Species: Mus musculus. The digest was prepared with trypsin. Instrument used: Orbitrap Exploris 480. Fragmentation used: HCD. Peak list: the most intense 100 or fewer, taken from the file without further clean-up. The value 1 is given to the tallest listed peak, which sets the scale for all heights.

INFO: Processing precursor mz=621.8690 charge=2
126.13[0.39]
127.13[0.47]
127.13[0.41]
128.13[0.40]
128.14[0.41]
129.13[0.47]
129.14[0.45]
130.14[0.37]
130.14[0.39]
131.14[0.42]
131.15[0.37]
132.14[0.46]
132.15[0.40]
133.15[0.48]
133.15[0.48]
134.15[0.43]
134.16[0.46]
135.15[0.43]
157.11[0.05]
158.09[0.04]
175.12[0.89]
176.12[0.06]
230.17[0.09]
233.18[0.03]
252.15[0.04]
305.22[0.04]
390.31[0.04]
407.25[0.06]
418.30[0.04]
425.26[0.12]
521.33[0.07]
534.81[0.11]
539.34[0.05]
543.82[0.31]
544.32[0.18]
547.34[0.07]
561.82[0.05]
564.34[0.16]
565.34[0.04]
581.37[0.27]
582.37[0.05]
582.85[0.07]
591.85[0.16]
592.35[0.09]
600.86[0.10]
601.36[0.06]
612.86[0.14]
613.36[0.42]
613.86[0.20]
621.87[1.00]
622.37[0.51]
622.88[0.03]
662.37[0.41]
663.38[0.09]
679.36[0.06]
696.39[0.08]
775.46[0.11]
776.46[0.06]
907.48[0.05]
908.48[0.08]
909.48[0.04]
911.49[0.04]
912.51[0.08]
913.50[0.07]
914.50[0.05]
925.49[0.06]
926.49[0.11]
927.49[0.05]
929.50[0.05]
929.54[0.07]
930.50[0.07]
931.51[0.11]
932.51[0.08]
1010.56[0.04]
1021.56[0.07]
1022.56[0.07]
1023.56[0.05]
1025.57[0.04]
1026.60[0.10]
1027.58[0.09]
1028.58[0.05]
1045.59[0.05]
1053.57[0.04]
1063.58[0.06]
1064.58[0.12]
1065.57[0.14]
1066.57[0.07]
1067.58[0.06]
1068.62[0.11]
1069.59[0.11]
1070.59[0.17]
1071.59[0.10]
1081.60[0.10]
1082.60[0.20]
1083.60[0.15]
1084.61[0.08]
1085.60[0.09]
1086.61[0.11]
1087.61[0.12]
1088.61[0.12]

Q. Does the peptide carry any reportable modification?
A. The answer is yes: a TMTpro tag on the N-terminus.

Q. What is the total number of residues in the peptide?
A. 7 residues in total.

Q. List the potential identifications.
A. [+304.2071]-LEDLHRR, probability 99%

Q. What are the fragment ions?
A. 175.12 -> y1, 581.37 -> y4, 696.39 -> y5, 418.30 -> b1, 547.34 -> b2, 662.37 -> b3, 775.46 -> b4, 1068.62 -> b6, 534.81 -> b6(2+), 157.11 -> y1-H2O, 158.09 -> y1-NH3, 564.34 -> y4-NH3, 679.36 -> y5-NH3, 390.31 -> a1, 612.86 -> parent-H2O(2+), 613.36 -> parent-NH3(2+), 621.87 -> parent(2+), 407.25 -> LHR internal, 305.22 -> whole tag, 126.13 -> reporter ion, 127.13 -> reporter ion, 127.13 -> reporter ion, 128.13 -> reporter ion, 128.14 -> reporter ion, 129.13 -> reporter ion, 129.14 -> reporter ion, 130.14 -> reporter ion, 130.14 -> reporter ion, 131.14 -> reporter ion, 131.15 -> reporter ion, 132.14 -> reporter ion, 132.15 -> reporter ion, 133.15 -> reporter ion, 133.15 -> reporter ion, 134.15 -> reporter ion, 134.16 -> reporter ion, 135.15 -> reporter ion, 176.12 -> y1 M+1, 565.34 -> y4-NH3 M+1, 582.37 -> y4 M+1, 613.86 -> parent-NH3(2+) M+1, 622.37 -> parent(2+) M+1, 622.88 -> parent(2+) M+2, 663.38 -> b3 M+1, 776.46 -> b4 M+1

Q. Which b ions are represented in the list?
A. b1, b2, b3, b4 and b6.

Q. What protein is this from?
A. Spectrin beta chain (Sptbn2, Q68FG2), residues 1358 to 1364.

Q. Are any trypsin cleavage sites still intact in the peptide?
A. 1, namely after R6.

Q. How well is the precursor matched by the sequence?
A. Calculated m/z: 621.8655; error: +5.6 ppm.